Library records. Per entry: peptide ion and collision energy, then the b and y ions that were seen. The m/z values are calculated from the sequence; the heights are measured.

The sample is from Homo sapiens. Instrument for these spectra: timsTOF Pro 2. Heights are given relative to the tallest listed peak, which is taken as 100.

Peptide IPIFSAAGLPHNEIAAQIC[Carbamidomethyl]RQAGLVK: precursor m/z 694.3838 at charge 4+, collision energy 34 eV
324.23 44 b3
609.84 32 b12 2+
622.35 67 y11 2+
657.87 91 y12 2+
674.36 48 b13 2+
714.41 80 y13 2+
730.90 87 b14 2+
778.93 54 y14 2+
801.94 84 b16 2+
835.95 65 y15 2+
870.51 20 b9
904.48 32 y16 2+
953.01 100 y17 2+
1009.55 46 y18 2+
1038.06 59 y19 2+
1044.60 65 y9
1073.58 65 y20 2+
1080.57 64 b20 2+
1109.10 68 y21 2+
1152.62 61 y22 2+
1208.63 49 b23 2+
1226.15 77 y23 2+
1314.73 51 y12

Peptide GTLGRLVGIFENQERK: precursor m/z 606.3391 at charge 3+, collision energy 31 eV
303.21 76 y2
337.68 64 y5 2+
377.73 60 b8 2+
402.20 14 y6 2+
432.26 47 y3
434.27 94 b9 2+
475.74 74 y7 2+
485.28 62 b5
507.81 41 b10 2+
560.32 79 y4
560.79 63 y9 2+
572.33 85 b11 2+
598.37 37 b6
674.36 45 y5
697.44 34 b7
744.92 10 y12 2+
754.46 54 b8
757.90 5 b14 2+
773.43 53 y13 2+
803.40 28 y6
829.97 48 y14 2+
867.54 100 b9
950.47 59 y7
1014.61 27 b10
1120.57 45 y9

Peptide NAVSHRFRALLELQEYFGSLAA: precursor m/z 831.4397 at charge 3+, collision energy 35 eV
274.18 49 y3
285.16 48 b3
361.21 43 y4
565.30 12 y6
697.89 4 b12 2+
728.36 20 y7
818.46 34 b14 2+
882.98 47 b15 2+
964.51 81 b16 2+
985.46 27 y9
1038.04 100 b17 2+
1039.55 16 b9
1066.56 18 b18 2+
1098.55 21 y10
1104.58 45 y19 2+
1110.07 42 b19 2+
1152.64 35 b10
1154.12 22 y20 2+
1166.61 23 b20 2+

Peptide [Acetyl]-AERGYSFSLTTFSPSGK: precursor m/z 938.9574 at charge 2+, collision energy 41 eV
388.22 100 y4
399.20 49 b3
475.25 74 y5
619.28 40 b5
622.32 34 y6
723.37 40 y7
824.41 29 y8
853.38 30 b7
940.42 29 b8
1024.53 42 y10
1053.50 29 b9
1154.55 34 b10
1171.60 42 y11
1255.60 25 b11
1258.63 26 y12
1402.66 26 b12
1421.69 16 y13
1489.70 17 b13
1673.78 67 b15

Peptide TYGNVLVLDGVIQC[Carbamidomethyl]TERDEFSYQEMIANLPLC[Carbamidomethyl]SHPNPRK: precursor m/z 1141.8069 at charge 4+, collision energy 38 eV
265.12 40 b2
535.25 100 b5
611.36 86 y5
648.34 27 b6
747.40 36 b7
748.42 27 y6
752.40 35 y13 2+
860.49 62 b8
975.51 29 b9
1003.01 39 y17 2+
1017.50 12 b18 2+
1032.54 39 b10
1084.54 68 y18 2+
1155.56 74 b20 2+
1199.07 43 b21 2+
1201.59 42 y20 2+
1205.62 35 y10
1244.69 30 b12
1318.70 53 y11
1344.63 45 b23 2+
1372.75 68 b13
1409.16 36 b24 2+
1503.78 5 y13
1532.78 28 b14

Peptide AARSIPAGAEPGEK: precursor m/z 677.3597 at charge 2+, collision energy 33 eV
333.18 65 y3
430.23 100 y4
499.30 89 b5
667.39 86 b7
687.33 93 y7
724.41 55 b8
855.42 74 y9
924.49 21 b10
968.50 53 y10

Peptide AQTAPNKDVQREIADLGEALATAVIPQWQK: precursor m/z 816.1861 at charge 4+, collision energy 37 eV
275.17 24 y2
343.68 18 y5 2+
372.19 16 b4
400.23 20 y6 2+
449.76 20 y7 2+
461.25 20 y3
535.80 23 y9 2+
571.32 21 y10 2+
589.31 17 y4
627.86 17 y11 2+
686.36 97 y5
711.38 11 b7
726.38 16 b13 2+
761.90 32 b14 2+
799.45 100 y6
812.96 19 y15 2+
819.42 12 b15 2+
826.41 4 b8
870.47 12 y16 2+
875.96 37 b16 2+
898.51 58 y7
904.47 26 b17 2+
905.99 31 y17 2+
968.99 43 b18 2+
969.55 34 y8
1004.51 100 b19 2+
1061.05 25 b20 2+
1070.60 36 y9
1096.57 38 b21 2+
1141.64 20 y10
1147.09 18 b22 2+
1169.13 25 y21 2+
1182.61 7 b23 2+
1232.15 28 b24 2+
1254.72 15 y11
1288.69 12 b25 2+
1325.76 12 y12
1401.24 25 b27 2+

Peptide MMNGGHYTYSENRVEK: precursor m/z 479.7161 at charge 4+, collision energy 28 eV
314.62 86 b6 2+
323.19 73 y5 2+
377.13 28 b3
396.15 82 b7 2+
431.22 62 y7 2+
512.76 65 y8 2+
528.21 41 b9 2+
531.32 50 y4
563.28 79 y9 2+
644.81 64 y10 2+
645.37 63 y5
713.34 52 y11 2+
741.85 70 y12 2+
774.41 94 y6
820.85 100 b14 2+
827.38 68 y14 2+
861.44 84 y7
1024.51 83 y8
1125.55 46 y9
1142.44 42 b10
1288.62 52 y10

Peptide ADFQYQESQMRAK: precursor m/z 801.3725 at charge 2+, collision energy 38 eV
625.26 86 b5
633.35 100 y5
720.38 88 y6
849.42 42 y7
882.36 85 b7
977.48 79 y8
1140.55 46 y9
1268.61 46 y10

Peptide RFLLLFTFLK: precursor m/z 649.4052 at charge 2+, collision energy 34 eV
260.20 74 y2
407.27 37 y3
417.26 28 b3
508.31 50 y4
530.34 48 b4
643.43 54 b5
655.38 91 y5
790.50 100 b6
881.55 60 y7
891.55 39 b7
994.63 17 y8
1038.61 88 b8
1141.70 14 y9
1151.70 38 b9

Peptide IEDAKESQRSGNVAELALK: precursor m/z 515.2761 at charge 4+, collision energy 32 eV
243.13 42 b2
260.20 30 y2
331.23 42 y3
358.16 6 b3
429.20 19 b4
444.32 24 y4
529.27 37 b9 2+
557.29 21 b5
572.78 25 b10 2+
573.36 43 y5
579.34 29 y11 2+
601.29 18 b11 2+
643.36 30 y12 2+
644.40 100 y6
658.32 76 b12 2+
686.34 15 b6
686.88 20 y13 2+
707.85 15 b13 2+
743.37 20 b14 2+
743.47 28 y7
751.40 23 y14 2+
773.37 17 b7
807.89 26 b15 2+
815.45 50 y15 2+
850.97 23 y16 2+
857.51 26 y8
901.43 22 b8
914.53 11 y9
1144.56 11 b10
1315.62 13 b12
1485.73 12 b14

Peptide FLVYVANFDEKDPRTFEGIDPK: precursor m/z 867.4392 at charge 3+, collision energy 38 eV
244.17 28 y2
261.16 9 b2
360.23 29 b3
523.29 11 b4
529.30 16 y5
580.31 100 y10 2+
622.36 21 b5
693.40 13 b6
766.39 25 y13 2+
807.44 4 b7
971.99 10 b16 2+
989.98 19 y17 2+
1039.51 30 y18 2+
1069.54 18 b9
1121.04 21 y19 2+
1121.56 31 b19 2+
1159.61 15 y10
1170.58 13 y20 2+
1179.08 34 b20 2+
1326.67 18 b11
1441.70 9 b12

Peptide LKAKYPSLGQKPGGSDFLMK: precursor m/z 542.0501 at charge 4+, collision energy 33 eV
242.19 9 b2
278.15 35 y2
313.22 26 b3
327.17 40 y5 2+
391.24 50 y3
441.32 31 b4
476.23 35 y9 2+
538.31 4 y4
540.28 41 y10 2+
543.82 29 b10 2+
604.38 41 b5
632.82 43 y12 2+
653.33 35 y5
689.36 46 y13 2+
701.43 47 b6
732.88 14 y14 2+
740.36 23 y6
781.41 20 y15 2+
788.47 32 b7
797.39 24 y7
814.44 27 b16 2+
854.41 32 y8
862.94 40 y16 2+
887.98 33 b17 2+
944.52 32 b18 2+
951.46 100 y9
1079.56 49 y10
1377.72 19 y13
1464.75 3 y14